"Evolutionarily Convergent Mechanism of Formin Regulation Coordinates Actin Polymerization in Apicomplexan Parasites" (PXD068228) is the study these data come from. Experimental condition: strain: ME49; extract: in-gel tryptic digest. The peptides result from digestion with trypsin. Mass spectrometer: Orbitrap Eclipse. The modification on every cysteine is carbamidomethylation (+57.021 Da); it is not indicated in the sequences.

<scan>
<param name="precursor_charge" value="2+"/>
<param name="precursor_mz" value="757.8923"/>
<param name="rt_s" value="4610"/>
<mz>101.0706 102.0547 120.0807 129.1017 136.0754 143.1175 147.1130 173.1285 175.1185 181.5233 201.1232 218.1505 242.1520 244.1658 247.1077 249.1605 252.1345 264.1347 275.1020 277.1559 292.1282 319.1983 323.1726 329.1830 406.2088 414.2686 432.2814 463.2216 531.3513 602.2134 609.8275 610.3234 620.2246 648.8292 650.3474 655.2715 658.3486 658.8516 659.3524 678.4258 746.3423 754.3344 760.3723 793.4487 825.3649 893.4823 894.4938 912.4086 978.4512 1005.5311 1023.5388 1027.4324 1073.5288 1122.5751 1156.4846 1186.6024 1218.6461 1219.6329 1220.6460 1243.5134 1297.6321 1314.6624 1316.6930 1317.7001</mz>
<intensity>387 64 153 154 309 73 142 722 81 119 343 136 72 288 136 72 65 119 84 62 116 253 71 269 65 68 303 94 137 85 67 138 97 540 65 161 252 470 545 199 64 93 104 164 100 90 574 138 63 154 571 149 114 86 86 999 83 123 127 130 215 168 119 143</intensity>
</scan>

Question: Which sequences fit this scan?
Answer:
  SLQYETDFVLTAK - high

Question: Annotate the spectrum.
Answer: 101.07 Imm-Q, 102.05 Imm-E, 120.08 Imm-F, 129.10 y1-H2O, 136.08 Imm-Y, 147.11 y1, 173.13 a2, 201.12 b2, 218.15 y2, 242.15 int LQ, 264.13 int QY-CO, 292.13 int QY, 319.20 y3, 329.18 b3, 414.27 y4-H2O, 432.28 y4, 463.22 int TDFV, 531.35 y5, 648.83 y11-H2O++, 678.43 y6, 793.45 y7, 894.49 y8, 1005.53 y9-H2O, 1023.54 y9, 1186.60 y10, 1297.63 b11, 1314.66 y11

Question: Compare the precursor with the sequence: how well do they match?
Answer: The expected m/z is 757.8905, making the error +2.4 ppm.

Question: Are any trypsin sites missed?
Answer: Count: 0.

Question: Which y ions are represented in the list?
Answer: y1, y2, y3, y4, y5, y6, y7, y8, y9, y10 and y11.

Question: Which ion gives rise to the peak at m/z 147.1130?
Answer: m/z 147.1130, ion y1, the last residue (K), charge 1+.